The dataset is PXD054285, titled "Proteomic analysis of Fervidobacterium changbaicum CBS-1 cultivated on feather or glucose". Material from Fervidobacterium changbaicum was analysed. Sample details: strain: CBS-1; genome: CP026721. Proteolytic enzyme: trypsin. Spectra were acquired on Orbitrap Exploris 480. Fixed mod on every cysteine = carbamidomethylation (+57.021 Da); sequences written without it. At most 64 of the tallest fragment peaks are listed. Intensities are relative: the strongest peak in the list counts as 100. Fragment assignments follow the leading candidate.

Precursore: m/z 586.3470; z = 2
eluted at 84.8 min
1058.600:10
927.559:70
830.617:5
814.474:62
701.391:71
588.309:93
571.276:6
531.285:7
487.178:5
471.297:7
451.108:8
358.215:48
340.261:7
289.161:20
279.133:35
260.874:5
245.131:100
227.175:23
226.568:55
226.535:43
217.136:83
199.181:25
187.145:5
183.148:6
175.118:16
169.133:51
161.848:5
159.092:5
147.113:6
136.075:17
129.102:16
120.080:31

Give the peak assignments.
175.118	y1 +R
289.161	y2 +N
531.285	y4 +LE
588.309	y5 +G
701.391	y6 +I
814.474	y7 +L
927.559	y8 +I
1058.600	y9 +M
245.131	b2 +IM
358.215	b3 +I
471.297	b4 +L
571.276	y5-NH3
217.136	a2
199.181	internal IL-CO
227.175	internal IL
340.261	internal ILI

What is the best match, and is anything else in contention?
IMILIGLENR (very strong, 99%)

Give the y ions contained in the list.
y1, y2, y4, y5, y6, y7, y8 and y9.